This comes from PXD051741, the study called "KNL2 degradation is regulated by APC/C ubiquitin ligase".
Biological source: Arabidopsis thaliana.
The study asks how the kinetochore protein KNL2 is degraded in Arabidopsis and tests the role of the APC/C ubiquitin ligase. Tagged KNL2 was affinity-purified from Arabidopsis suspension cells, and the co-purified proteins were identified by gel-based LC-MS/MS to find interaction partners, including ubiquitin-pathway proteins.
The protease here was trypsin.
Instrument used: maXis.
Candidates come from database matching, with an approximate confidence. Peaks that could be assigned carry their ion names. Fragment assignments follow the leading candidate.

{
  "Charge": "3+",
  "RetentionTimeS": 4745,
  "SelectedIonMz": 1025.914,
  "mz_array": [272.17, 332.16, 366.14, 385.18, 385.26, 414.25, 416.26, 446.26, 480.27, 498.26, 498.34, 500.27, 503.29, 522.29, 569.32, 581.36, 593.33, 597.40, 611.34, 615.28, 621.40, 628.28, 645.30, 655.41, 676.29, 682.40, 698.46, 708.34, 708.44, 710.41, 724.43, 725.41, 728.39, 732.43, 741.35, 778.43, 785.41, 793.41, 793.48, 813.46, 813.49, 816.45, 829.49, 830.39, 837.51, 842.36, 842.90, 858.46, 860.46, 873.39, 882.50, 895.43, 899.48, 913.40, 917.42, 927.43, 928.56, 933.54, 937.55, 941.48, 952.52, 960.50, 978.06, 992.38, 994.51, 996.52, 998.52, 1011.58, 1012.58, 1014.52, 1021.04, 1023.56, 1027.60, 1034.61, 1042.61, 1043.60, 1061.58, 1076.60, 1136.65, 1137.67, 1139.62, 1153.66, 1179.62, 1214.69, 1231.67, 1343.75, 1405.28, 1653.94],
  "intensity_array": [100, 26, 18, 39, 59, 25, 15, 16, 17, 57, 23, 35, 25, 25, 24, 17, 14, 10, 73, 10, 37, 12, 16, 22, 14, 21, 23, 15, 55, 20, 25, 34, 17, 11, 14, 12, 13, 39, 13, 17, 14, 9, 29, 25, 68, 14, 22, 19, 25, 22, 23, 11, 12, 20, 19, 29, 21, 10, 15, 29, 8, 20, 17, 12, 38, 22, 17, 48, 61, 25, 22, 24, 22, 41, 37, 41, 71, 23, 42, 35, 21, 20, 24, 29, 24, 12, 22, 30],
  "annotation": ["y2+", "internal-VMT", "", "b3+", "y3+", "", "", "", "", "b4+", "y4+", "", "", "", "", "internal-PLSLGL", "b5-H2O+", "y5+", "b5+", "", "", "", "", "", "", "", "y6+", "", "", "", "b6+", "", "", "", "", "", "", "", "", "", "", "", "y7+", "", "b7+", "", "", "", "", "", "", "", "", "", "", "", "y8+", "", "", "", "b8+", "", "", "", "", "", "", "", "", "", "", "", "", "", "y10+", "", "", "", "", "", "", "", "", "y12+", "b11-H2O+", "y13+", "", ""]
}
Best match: [+42.0106]-VQDLLLLDVTPLSLGLETAGGVMTVLIPR [0.90]
Formula: C139H239N33O42S
Explained intensity: 30%
Backbone bonds with an ion: 16 of 28
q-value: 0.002
Residues whose order the peaks leave open: V1-D3, V9-L16, T18-A19, P28-R29